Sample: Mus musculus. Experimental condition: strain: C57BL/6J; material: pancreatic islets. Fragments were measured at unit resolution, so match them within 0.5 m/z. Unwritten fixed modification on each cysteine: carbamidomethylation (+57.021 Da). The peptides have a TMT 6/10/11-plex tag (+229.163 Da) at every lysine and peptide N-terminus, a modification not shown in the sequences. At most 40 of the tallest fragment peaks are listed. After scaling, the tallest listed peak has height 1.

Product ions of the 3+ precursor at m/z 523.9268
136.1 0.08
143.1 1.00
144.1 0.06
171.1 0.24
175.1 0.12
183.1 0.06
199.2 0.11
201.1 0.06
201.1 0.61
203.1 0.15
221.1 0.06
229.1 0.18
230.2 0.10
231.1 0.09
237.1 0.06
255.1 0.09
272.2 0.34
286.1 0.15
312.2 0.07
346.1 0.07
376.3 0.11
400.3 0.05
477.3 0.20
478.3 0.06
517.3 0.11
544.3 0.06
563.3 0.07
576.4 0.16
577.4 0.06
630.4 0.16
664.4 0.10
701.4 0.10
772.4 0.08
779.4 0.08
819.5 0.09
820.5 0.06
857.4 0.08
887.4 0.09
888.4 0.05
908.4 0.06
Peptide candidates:
#1 DATVPRETQS[Phospho]R picked at isotope +1 0.90
Modifications: phosphorylation on S10 | Formula: C58[13C]4H107N19[15N]O25P | Theoretical neutral mass: 1567.7558 Da | Observed mass: 1568.759 Da (M+1 peak) | Order taken from the database: D1-T3, P5-S10
Annotation:
* 175.1 = y1
* 237.1 = y4-H3PO4++
* 477.3 = y7++
* 517.3 = b3